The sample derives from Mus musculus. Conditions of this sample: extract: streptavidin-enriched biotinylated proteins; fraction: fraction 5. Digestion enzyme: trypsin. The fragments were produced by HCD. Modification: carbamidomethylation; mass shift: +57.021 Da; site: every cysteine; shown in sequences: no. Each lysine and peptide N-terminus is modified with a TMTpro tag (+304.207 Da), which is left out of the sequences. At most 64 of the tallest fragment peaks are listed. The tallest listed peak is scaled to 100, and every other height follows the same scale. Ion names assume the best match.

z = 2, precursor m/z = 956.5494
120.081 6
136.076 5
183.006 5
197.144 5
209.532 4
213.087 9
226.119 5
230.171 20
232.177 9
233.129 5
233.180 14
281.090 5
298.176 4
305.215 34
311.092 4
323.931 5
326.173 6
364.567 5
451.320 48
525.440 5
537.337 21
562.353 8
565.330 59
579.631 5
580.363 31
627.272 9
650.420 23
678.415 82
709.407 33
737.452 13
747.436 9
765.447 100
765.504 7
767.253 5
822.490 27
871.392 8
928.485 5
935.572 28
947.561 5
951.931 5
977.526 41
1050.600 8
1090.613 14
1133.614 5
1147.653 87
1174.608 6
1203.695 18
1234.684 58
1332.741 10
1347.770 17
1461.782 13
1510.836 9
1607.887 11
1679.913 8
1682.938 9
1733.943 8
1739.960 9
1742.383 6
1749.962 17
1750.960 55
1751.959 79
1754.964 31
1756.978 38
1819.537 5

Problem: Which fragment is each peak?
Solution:
451.32: y1 +K
580.36: y2 +E
709.41: y3 +E
822.49: y4 +L
935.57: y5 +I
1050.60: y6 +D
1147.65: y7 +P
1234.68: y8 +S
1347.77: y9 +L
1510.84: y10 +Y
565.33: b2 +PY
678.42: b3 +L
765.45: b4 +S
977.53: b6 +PD
1090.61: b7 +I
1203.70: b8 +L
1332.74: b9 +E
1461.78: b10 +E
562.35: y2-18
747.44: b4-18
537.34: a2
650.42: a3
737.45: a4
213.09: internal PD
298.18: internal LSP
326.17: internal PDI
136.08: immonium Y
305.22: intact tag

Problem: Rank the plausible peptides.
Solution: PYLSPDILEEK (prob. 99%)